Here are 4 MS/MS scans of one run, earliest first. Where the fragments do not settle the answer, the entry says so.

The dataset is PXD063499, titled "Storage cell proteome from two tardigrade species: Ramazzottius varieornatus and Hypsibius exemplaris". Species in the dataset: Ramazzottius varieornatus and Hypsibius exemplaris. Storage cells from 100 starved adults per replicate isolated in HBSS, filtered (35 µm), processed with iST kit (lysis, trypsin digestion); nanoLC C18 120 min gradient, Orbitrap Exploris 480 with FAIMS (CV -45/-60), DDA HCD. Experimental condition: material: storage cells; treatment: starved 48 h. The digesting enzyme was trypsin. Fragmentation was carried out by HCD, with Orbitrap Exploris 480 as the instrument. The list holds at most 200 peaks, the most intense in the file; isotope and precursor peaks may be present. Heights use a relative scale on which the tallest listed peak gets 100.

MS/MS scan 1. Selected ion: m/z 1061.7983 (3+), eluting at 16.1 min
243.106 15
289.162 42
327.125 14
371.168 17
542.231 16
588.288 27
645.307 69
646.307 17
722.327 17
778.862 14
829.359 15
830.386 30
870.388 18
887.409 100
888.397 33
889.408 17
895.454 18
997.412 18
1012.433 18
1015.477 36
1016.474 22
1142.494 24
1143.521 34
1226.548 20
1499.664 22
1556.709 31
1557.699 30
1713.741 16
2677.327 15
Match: SQQGGQQDGQQGGNQQGGGGGQQQGGQGGNQGGR at M+1 [90%]
Mods: none
Elemental formula: C118H188N52O53
Theoretical neutral mass: 3181.3614 Da
Explained intensity: 81%
Precursor neutral mass: 3182.373 Da (M+1 peak)
What each peak is: 887.41 = y(10), 645.31 = y(7), 289.16 = y(3), 1015.48 = y(11), 1143.52 = y(12), 1556.71 = y(18), 830.39 = y(9), 1557.70 = y(18) iso1, 588.29 = y(6), 1142.49 = b(11), 1016.47 = y(11) iso1, 1499.66 = y(17), 1226.55 = y(27)-17^2, 870.39 = y(10)-17, 1012.43 = y(23)-17^2, 997.41 = b(10)-17, 371.17 = int NQQ, 646.31 = y(7) iso1, 829.36 = b(8), 778.86 = y(18)^2, 327.13 = b(3)-17

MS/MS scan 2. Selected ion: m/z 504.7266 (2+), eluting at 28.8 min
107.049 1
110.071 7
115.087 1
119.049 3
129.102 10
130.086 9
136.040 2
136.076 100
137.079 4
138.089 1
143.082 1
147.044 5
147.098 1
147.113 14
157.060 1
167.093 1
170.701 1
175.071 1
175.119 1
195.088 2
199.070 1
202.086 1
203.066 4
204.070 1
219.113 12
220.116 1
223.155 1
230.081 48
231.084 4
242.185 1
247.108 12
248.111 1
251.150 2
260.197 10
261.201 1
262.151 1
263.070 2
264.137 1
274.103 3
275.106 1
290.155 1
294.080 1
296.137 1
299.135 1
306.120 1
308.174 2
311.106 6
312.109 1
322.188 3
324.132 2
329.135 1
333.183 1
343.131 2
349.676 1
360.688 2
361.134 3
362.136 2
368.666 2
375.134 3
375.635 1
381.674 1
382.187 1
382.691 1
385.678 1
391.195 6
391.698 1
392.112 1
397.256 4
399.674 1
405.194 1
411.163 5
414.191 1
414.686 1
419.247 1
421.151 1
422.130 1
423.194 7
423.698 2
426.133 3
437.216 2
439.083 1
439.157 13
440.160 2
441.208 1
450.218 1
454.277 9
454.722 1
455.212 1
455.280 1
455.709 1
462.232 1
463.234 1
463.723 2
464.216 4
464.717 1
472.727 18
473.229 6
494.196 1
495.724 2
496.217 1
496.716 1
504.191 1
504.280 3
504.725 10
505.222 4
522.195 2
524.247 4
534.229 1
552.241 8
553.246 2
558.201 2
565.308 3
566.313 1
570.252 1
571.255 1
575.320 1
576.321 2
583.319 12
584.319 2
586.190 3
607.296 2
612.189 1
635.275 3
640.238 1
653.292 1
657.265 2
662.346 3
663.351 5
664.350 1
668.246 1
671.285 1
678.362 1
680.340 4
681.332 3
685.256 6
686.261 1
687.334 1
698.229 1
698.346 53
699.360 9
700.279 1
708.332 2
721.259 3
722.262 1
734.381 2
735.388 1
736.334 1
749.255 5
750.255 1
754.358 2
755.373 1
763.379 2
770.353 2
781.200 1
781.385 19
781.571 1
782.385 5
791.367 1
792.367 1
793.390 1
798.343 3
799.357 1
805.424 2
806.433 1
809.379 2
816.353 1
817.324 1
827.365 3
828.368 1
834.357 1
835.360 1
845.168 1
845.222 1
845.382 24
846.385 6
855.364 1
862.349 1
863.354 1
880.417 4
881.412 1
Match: YM[+15.9949]DEGHLK [99%]
Mods: oxidation on M2
Elemental formula: C43H65N11O15S
Theoretical neutral mass: 1007.4382 Da
Precursor error: +0.4 ppm
Explained intensity: 65%
Precursor neutral mass: 1007.439 Da
What each peak is: 136.08 = imm(Y), 698.35 = y(6), 845.38 = y(7), 781.39 = y(7)-64, 472.73 = p-64^2, 147.11 = y(1), 439.16 = int DEGH, 247.11 = b(2)-64, 583.32 = y(5), 260.20 = y(2), 504.73 = p^2, 129.10 = y(1)-18, 454.28 = y(4), 130.09 = y(1)-17, 423.19 = y(7)^2, 110.07 = imm(H), 846.39 = y(7) iso1, 473.23 = p-64^2 iso1, 391.20 = y(7)-64^2, 311.11 = b(2), 685.26 = b(6)-64, 782.39 = y(7)-64 iso1, 749.26 = b(6), 137.08 = imm(Y) iso1, 397.26 = y(3), 680.34 = y(6)-18, 426.13 = b(3), 721.26 = a(6), 375.13 = b(6)^2, 798.34 = b(7)-64, 565.31 = y(5)-18, 827.37 = y(7)-18, 324.13 = int EGH, 195.09 = int GH, 308.17 = int GHL, 584.32 = y(5) iso1, 362.14 = b(3)-64, 251.15 = int HL, 437.22 = int EGHL, 423.70 = y(7)^2 iso1, 263.07 = int M[+15.9949]D, 495.72 = p-18^2, 440.16 = int DEGH iso1, 391.70 = y(7)-64^2 iso1, 242.19 = y(2)-18, 496.22 = p-17^2, 750.26 = b(6) iso1, 261.20 = y(2) iso1, 248.11 = b(2)-64 iso1, 167.09 = int GH-28, 455.28 = y(4) iso1, 686.26 = b(6)-64 iso1, 306.12 = int EGH-18, 414.19 = y(7)-18^2, 223.16 = int HL-28, 566.31 = y(5)-18 iso1, 375.64 = b(6)^2 iso1, 496.72 = p-17^2 iso1, 312.11 = b(2) iso1, 414.69 = y(7)-17^2, 392.11 = int M[+15.9949]DE, 828.37 = y(7)-18 iso1, 349.68 = y(6)^2, 722.26 = a(6) iso1

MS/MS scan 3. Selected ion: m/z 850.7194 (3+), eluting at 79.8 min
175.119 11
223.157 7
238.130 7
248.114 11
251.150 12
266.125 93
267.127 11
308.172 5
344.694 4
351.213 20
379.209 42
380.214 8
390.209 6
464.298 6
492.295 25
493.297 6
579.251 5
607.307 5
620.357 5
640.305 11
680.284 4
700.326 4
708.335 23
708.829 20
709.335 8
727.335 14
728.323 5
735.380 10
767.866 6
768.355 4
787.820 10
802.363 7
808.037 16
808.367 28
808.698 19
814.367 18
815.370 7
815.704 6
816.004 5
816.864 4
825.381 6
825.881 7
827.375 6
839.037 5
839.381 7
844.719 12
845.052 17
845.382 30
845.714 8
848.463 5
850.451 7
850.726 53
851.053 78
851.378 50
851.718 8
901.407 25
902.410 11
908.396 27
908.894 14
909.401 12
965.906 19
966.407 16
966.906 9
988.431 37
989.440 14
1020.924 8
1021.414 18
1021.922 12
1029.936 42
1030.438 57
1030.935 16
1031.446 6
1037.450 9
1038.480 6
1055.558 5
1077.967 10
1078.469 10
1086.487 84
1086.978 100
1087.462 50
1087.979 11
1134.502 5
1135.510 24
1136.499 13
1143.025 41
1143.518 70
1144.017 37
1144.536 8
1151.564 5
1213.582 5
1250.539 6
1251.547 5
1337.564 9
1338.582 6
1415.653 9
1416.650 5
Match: none found
Precursor neutral mass: 2549.136 Da

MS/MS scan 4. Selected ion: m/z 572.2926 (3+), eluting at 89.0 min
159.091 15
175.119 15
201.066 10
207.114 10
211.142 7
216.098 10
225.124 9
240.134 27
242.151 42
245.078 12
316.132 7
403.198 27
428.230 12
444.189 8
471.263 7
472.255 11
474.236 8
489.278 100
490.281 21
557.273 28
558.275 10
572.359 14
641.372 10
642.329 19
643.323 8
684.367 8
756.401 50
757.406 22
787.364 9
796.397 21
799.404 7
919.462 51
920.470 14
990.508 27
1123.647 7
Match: LQWEPAAYD[-18.0106]GISQVR [60%]; alternatively none of these [40%]
Precursor neutral mass: 1713.856 Da
What each peak is: 489.28 = y(4), 919.46 = y(8), 756.40 = y(7), 242.15 = b(2), 557.27 = b(4), 240.13 = int PAA, 990.51 = y(9), 403.20 = int PAAY, 757.41 = y(7) iso1, 490.28 = y(4) iso1, 796.40 = b(7), 159.09 = imm(W), 175.12 = y(1), 920.47 = y(8) iso1, 428.23 = b(3), 472.26 = y(4)-17, 216.10 = int SQ, 558.28 = b(4) iso1, 641.37 = y(6)-18, 225.12 = b(2)-17, 444.19 = int QWE, 471.26 = y(4)-18, 316.13 = int WE